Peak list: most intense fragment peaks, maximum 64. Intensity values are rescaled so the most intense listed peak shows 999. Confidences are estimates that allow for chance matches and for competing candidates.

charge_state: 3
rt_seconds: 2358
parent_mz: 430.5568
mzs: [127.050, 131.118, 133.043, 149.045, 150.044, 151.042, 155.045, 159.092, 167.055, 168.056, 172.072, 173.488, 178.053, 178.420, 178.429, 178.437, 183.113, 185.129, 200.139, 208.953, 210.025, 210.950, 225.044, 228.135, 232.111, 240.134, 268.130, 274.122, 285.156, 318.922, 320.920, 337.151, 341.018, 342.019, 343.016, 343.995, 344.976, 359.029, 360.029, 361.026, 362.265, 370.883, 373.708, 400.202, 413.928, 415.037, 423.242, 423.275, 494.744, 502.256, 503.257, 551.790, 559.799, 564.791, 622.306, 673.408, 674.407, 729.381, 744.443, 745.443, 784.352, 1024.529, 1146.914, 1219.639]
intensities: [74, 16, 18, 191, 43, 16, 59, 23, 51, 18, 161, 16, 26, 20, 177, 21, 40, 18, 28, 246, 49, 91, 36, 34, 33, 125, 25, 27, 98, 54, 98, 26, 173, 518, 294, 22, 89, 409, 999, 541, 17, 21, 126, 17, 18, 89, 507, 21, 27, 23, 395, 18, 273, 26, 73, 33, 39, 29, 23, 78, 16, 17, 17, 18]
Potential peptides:
  GNLC(+57.02)VNLMRGR - very likely, 90%
Mods: carbamidomethylation on C4
Theoretical neutral mass: 1288.6492 Da
Mass error: -0.5 ppm
Matched intensity: 25%
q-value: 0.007
Organism: Homo sapiens
Measured neutral mass: 1288.649 Da
Peak labels: Imm-C(cam) (133.043); b2-NH3 (155.045); b2 (172.072); b3-NH3 (268.130); b3 (285.156); y6++ (373.708); y7++ (423.242); y8-NH3++ (494.744); y4-NH3 (502.256); y8++ (503.257); y9++ (559.799); y6-NH3 (729.381)

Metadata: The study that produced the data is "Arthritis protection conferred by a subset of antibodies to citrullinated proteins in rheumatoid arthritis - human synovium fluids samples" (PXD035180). The sample comes from Homo sapiens. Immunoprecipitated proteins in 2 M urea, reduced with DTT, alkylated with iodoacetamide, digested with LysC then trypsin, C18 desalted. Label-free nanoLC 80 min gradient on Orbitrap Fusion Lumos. Sample conditions: material: synovial fluid, immunoprecipitated; clinical group: rheumatoid arthritis. Proteolysis: trypsin. For these measurements the instrument was Orbitrap Fusion Lumos and fragmentation was done by HCD.